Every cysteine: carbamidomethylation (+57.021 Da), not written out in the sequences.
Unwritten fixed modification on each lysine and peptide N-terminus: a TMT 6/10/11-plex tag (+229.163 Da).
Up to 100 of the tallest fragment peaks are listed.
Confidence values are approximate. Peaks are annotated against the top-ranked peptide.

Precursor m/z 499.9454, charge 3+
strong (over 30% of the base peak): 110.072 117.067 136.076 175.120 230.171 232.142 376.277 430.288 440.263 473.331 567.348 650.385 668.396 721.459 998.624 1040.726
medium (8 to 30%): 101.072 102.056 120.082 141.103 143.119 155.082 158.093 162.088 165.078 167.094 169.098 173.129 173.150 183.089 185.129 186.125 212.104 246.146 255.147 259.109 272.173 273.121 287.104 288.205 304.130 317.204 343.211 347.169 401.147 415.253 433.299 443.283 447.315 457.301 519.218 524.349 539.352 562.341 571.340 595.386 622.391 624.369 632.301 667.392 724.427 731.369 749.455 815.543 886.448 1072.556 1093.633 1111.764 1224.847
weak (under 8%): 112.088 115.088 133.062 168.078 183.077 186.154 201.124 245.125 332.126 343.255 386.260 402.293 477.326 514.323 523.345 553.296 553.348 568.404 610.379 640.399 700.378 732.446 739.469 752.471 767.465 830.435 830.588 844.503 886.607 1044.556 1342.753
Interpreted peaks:
* 175.120 = y1
* 232.142 = y2
* 347.169 = y3
* 519.218 = y5
* 632.301 = y6
* 731.369 = y7
* 830.435 = y8
* 317.204 = b1
* 430.288 = b2
* 567.348 = b3
* 668.396 = b4
* 767.465 = b5
* 158.093 = y1-NH3
* 650.385 = b4-H2O
* 749.455 = b5-H2O
* 402.293 = a2
* 539.352 = a3
* 640.399 = a4
* 739.469 = a5
* 110.072 = imm. H
* 112.088 = imm. R-NH3
* 230.171 = cleaved tag
First choice: SLHTVVIGDDGR (very strong)
Formula: C61[13C]4H109N18[15N]O21 | Error: -0.4 ppm | Backbone bonds with an ion: 10 of 11 | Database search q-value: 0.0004 | Protein: GTP pyrophosphokinase (spoT2, Q0KBZ4) | Protein positions: 319-330 | Protein's organism: Cupriavidus necator | Neutral mass: 1496.814 Da | Order not fixed by the main ion series: G8-D9

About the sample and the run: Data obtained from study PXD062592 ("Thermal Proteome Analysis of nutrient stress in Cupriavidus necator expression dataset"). Species: Cupriavidus necator H16. Digestion protease: trypsin. The spectra were recorded on Q Exactive. Fragment peaks have been charge-reduced to 1+ wherever their charge could be determined.